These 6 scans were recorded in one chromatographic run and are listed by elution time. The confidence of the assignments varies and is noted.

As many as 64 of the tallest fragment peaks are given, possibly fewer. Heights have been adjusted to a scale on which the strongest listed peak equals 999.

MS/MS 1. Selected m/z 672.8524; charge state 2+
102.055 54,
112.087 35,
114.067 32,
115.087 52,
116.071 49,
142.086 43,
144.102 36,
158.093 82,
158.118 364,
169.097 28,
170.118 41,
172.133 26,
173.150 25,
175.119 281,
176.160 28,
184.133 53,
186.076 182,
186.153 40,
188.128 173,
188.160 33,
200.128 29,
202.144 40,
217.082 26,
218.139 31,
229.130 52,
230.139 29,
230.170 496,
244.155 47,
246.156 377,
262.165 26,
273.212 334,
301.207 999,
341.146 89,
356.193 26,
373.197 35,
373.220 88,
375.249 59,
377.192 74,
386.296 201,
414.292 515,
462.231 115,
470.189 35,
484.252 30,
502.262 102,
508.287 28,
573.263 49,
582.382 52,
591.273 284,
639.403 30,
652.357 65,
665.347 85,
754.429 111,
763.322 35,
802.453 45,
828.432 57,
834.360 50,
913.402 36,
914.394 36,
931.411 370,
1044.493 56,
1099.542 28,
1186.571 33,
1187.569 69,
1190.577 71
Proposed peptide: [+229.1629]-AIPAGDESEAR [99%]
Labelled peaks:
102.055 54 imm. E,
112.087 35 imm. R-NH3,
114.067 32 ?,
115.087 52 ?,
116.071 49 ?,
142.086 43 ?,
144.102 36 ?,
158.093 82 y1-NH3+,
158.118 364 ?,
169.097 28 int PA,
170.118 41 ?,
172.133 26 ?,
173.150 25 ?,
175.119 281 y1+,
176.160 28 ?,
184.133 53 ?,
186.076 182 ?,
186.153 40 ?,
188.128 173 ?,
188.160 33 ?,
200.128 29 ?,
202.144 40 ?,
217.082 26 int ES,
218.139 31 ?,
229.130 52 y2-NH3+,
230.139 29 ?,
230.170 496 intact tag,
244.155 47 ?,
246.156 377 y2+,
262.165 26 ?,
273.212 334 a1+,
301.207 999 b1+,
341.146 89 int PAGD,
356.193 26 ?,
373.197 35 ?,
373.220 88 ?,
375.249 59 ?,
377.192 74 ?,
386.296 201 a2+,
414.292 515 b2+,
462.231 115 y4+,
470.189 35 int PAGDE,
484.252 30 ?,
502.262 102 ?,
508.287 28 ?,
573.263 49 y5-H2O+,
582.382 52 b4+,
591.273 284 y5+,
639.403 30 b5+,
652.357 65 ?,
665.347 85 ?,
754.429 111 b6+,
763.322 35 y7+,
802.453 45 ?,
828.432 57 ?,
834.360 50 y8+,
913.402 36 y9-H2O+,
914.394 36 ?,
931.411 370 y9+,
1044.493 56 y10+,
1099.542 28 b9+,
1186.571 33 ?,
1187.569 69 ?,
1190.577 71 ?

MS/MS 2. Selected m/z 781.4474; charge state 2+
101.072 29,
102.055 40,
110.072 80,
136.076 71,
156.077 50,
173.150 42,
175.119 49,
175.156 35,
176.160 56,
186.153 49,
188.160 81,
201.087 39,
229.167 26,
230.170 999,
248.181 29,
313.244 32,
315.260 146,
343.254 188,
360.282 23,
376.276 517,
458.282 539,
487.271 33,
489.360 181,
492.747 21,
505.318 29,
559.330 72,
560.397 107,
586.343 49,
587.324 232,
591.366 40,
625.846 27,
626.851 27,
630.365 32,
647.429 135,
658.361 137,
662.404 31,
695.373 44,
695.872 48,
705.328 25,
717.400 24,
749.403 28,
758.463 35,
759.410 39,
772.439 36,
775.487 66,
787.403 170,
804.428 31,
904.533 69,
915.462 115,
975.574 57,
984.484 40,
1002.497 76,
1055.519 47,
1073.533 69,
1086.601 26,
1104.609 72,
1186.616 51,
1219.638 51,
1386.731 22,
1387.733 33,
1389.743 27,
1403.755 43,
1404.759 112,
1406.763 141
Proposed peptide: [+229.1629]-LDEAEQSALK[+229.1629] [75%]; or other [25%]
Labelled peaks:
101.072 29 imm. Q,
102.055 40 imm. E,
110.072 80 ?,
136.076 71 ?,
156.077 50 ?,
173.150 42 ?,
175.119 49 ?,
175.156 35 ?,
176.160 56 ?,
186.153 49 ?,
188.160 81 ?,
201.087 39 int EA,
229.167 26 ?,
230.170 999 intact tag,
248.181 29 ?,
313.244 32 ?,
315.260 146 a1+,
343.254 188 b1+,
360.282 23 ?,
376.276 517 y1+,
458.282 539 b2+,
487.271 33 ?,
489.360 181 y2+,
492.747 21 ?,
505.318 29 ?,
559.330 72 a3+,
560.397 107 y3+,
586.343 49 ?,
587.324 232 b3+,
591.366 40 ?,
625.846 27 ?,
626.851 27 ?,
630.365 32 a4+,
647.429 135 y4+,
658.361 137 b4+,
662.404 31 ?,
695.373 44 ?,
695.872 48 ?,
705.328 25 ?,
717.400 24 ?,
749.403 28 ?,
758.463 35 y5-NH3+,
759.410 39 a5+,
772.439 36 p-H2O++,
775.487 66 y5+,
787.403 170 b5+,
804.428 31 ?,
904.533 69 y6+,
915.462 115 b6+,
975.574 57 y7+,
984.484 40 b7-H2O+,
1002.497 76 b7+,
1055.519 47 b8-H2O+,
1073.533 69 b8+,
1086.601 26 y8-H2O+,
1104.609 72 y8+,
1186.616 51 b9+,
1219.638 51 y9+,
1386.731 22 ?,
1387.733 33 ?,
1389.743 27 ?,
1403.755 43 ?,
1404.759 112 ?,
1406.763 141 ?

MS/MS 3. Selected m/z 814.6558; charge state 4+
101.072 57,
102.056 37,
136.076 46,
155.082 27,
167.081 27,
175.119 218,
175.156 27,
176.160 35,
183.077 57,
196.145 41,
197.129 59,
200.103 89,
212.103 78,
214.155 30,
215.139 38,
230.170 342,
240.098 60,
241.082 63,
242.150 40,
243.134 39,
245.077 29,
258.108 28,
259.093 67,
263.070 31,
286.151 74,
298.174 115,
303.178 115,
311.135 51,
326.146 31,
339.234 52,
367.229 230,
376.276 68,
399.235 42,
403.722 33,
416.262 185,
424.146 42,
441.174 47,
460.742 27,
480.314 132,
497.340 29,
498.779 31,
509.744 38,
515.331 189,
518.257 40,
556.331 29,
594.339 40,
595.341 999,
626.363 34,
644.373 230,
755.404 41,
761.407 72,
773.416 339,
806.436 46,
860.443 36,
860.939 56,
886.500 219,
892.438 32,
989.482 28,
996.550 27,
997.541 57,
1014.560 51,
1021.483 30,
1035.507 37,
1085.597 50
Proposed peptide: [+229.1629]-HLDPNNDEK[+229.1629]M[+15.9949]DEEQAQIEEVLQR at M+1 [98%]
Labelled peaks:
101.072 57 imm. Q,
102.056 37 imm. E,
136.076 46 ?,
155.082 27 ?,
167.081 27 ?,
175.119 218 y1+,
175.156 27 ?,
176.160 35 ?,
183.077 57 ?,
196.145 41 ?,
197.129 59 ?,
200.103 89 int QA,
212.103 78 int PN,
214.155 30 int QI-CO,
215.139 38 int IE-CO,
230.170 342 intact tag,
240.098 60 int EQ-H2O,
241.082 63 int EE-H2O,
242.150 40 int QI,
243.134 39 int IE,
245.077 29 int DE,
258.108 28 int EQ,
259.093 67 int EE,
263.070 31 int M[+15.9949]D,
286.151 74 y2-NH3+,
298.174 115 b3++,
303.178 115 y2+,
311.135 51 ?,
326.146 31 int PNN,
339.234 52 a1+,
367.229 230 b1+,
376.276 68 ?,
399.235 42 y3-NH3+,
403.722 33 b5++,
416.262 185 y3+,
424.146 42 ?,
441.174 47 int DPNN,
460.742 27 b6++,
480.314 132 b2+,
497.340 29 ?,
498.779 31 y8-H2O++,
509.744 38 b7-NH3++,
515.331 189 y4+,
518.257 40 b7++,
556.331 29 ?,
594.339 40 ?,
595.341 999 b3+,
626.363 34 y5-H2O+,
644.373 230 y5+,
755.404 41 y6-H2O+,
761.407 72 b9++,
773.416 339 y6+,
806.436 46 b5+,
860.443 36 ?,
860.939 56 ?,
886.500 219 y7+,
892.438 32 b11++,
989.482 28 ?,
996.550 27 y8-H2O+,
997.541 57 y8-NH3+,
1014.560 51 y8+,
1021.483 30 b13++,
1035.507 37 b7+,
1085.597 50 y9+

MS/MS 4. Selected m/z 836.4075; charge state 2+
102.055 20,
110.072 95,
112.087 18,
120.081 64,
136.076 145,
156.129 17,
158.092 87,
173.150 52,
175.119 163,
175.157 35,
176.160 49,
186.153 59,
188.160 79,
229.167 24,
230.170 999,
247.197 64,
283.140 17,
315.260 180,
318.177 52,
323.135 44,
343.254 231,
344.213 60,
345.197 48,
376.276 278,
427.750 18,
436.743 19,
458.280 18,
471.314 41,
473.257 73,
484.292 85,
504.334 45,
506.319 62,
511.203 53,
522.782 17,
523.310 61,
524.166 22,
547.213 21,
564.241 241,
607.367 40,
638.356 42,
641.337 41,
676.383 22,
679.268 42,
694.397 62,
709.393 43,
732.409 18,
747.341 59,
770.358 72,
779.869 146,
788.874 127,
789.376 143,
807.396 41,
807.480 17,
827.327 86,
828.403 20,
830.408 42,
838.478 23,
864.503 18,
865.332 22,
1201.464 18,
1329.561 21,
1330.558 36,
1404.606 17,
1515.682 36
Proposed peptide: [+229.1629]-IYTSIGEDYD[-18.0106]ER [80%]; or [+229.1629]-IYTSIGEDYDE[-18.0106]R [10%]
Labelled peaks under the best match:
102.055 20 imm. E,
110.072 95 ?,
112.087 18 imm. R-NH3,
120.081 64 ?,
136.076 145 imm. Y,
156.129 17 ?,
158.092 87 y1-NH3+,
173.150 52 ?,
175.119 163 y1+,
175.157 35 ?,
176.160 49 ?,
186.153 59 ?,
188.160 79 ?,
229.167 24 ?,
230.170 999 intact tag,
247.197 64 ?,
283.140 17 ?,
315.260 180 a1+,
318.177 52 ?,
323.135 44 ?,
343.254 231 b1+,
344.213 60 ?,
345.197 48 ?,
376.276 278 ?,
427.750 18 ?,
436.743 19 ?,
458.280 18 ?,
471.314 41 ?,
473.257 73 ?,
484.292 85 ?,
504.334 45 ?,
506.319 62 b2+,
511.203 53 ?,
522.782 17 ?,
523.310 61 ?,
524.166 22 ?,
547.213 21 y4-NH3+,
564.241 241 y4+,
607.367 40 b3+,
638.356 42 ?,
641.337 41 ?,
676.383 22 b4-H2O+,
679.268 42 y5+,
694.397 62 b4+,
709.393 43 ?,
732.409 18 ?,
747.341 59 ?,
770.358 72 ?,
779.869 146 ?,
788.874 127 ?,
789.376 143 ?,
807.396 41 ?,
807.480 17 b5+,
827.327 86 ?,
828.403 20 ?,
830.408 42 ?,
838.478 23 ?,
864.503 18 b6+,
865.332 22 y7+,
1201.464 18 ?,
1329.561 21 y11+,
1330.558 36 ?,
1404.606 17 ?,
1515.682 36 ?

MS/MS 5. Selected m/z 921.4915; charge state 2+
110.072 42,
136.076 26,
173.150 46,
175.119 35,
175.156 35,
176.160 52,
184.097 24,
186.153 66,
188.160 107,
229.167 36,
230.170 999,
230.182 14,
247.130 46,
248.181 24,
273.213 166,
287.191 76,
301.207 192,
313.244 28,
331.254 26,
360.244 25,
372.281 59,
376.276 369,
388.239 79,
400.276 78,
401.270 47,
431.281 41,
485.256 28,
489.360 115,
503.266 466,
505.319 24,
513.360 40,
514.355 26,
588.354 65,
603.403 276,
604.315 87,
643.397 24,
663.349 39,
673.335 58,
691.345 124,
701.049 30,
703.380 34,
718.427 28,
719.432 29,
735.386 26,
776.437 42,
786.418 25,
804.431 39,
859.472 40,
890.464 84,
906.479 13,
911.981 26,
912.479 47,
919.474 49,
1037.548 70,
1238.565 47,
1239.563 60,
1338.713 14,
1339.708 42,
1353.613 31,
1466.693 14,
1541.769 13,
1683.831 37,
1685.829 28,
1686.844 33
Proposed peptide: [+229.1629]-AN[+0.9840]STSNFSQALDK[+229.1629] [75%]; or [+229.1629]-ASN[+0.9840]TSNFSQALDK[+229.1629] [10%]; or other [15%]
Labelled peaks under the best match:
110.072 42 ?,
136.076 26 ?,
173.150 46 ?,
175.119 35 ?,
175.156 35 ?,
176.160 52 ?,
184.097 24 ?,
186.153 66 ?,
188.160 107 ?,
229.167 36 ?,
230.170 999 intact tag,
230.182 14 ?,
247.130 46 ?,
248.181 24 ?,
273.213 166 a1+,
287.191 76 ?,
301.207 192 b1+,
313.244 28 ?,
331.254 26 ?,
360.244 25 ?,
372.281 59 ?,
376.276 369 y1+,
388.239 79 a2+,
400.276 78 ?,
401.270 47 ?,
431.281 41 ?,
485.256 28 b3-H2O+,
489.360 115 ?,
503.266 466 b3+,
505.319 24 ?,
513.360 40 ?,
514.355 26 ?,
588.354 65 ?,
603.403 276 ?,
604.315 87 b4+,
643.397 24 ?,
663.349 39 a5+,
673.335 58 b5-H2O+,
691.345 124 b5+,
701.049 30 ?,
703.380 34 ?,
718.427 28 ?,
719.432 29 ?,
735.386 26 ?,
776.437 42 ?,
786.418 25 ?,
804.431 39 ?,
859.472 40 ?,
890.464 84 ?,
906.479 13 ?,
911.981 26 ?,
912.479 47 p-H2O++,
919.474 49 ?,
1037.548 70 ?,
1238.565 47 ?,
1239.563 60 ?,
1338.713 14 ?,
1339.708 42 y10+,
1353.613 31 ?,
1466.693 14 b12+,
1541.769 13 y12+,
1683.831 37 ?,
1685.829 28 ?,
1686.844 33 ?

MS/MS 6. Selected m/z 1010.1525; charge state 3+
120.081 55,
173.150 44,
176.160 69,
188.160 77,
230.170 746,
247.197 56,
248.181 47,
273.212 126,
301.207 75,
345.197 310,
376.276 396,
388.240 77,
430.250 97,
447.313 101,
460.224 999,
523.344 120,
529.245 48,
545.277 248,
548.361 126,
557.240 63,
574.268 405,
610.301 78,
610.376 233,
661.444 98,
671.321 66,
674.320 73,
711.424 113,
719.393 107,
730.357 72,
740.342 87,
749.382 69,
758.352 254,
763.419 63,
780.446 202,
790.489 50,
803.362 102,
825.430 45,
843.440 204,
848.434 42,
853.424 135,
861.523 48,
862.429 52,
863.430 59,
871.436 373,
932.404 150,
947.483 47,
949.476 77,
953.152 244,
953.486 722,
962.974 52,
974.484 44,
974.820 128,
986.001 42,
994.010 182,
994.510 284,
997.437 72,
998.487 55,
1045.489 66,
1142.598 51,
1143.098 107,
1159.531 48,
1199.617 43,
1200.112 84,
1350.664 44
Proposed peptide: unassigned

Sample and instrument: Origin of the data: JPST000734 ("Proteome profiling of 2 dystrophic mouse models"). The sample was obtained from Mus musculus. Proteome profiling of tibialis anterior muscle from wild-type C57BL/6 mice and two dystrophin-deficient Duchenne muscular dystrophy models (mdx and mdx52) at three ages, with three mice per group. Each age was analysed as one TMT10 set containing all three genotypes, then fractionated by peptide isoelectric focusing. Experimental condition: strain: C57BL/6 background; material: tibialis anterior muscle; health: mixed: healthy and Duchenne muscular dystrophy models; time: 16 weeks of age; multiplexed genotypes: wild type, mdx, mdx52 (3 mice each); fraction: IEF fraction 25. The enzyme used for digestion was trypsin. Measured on Q Exactive (HCD).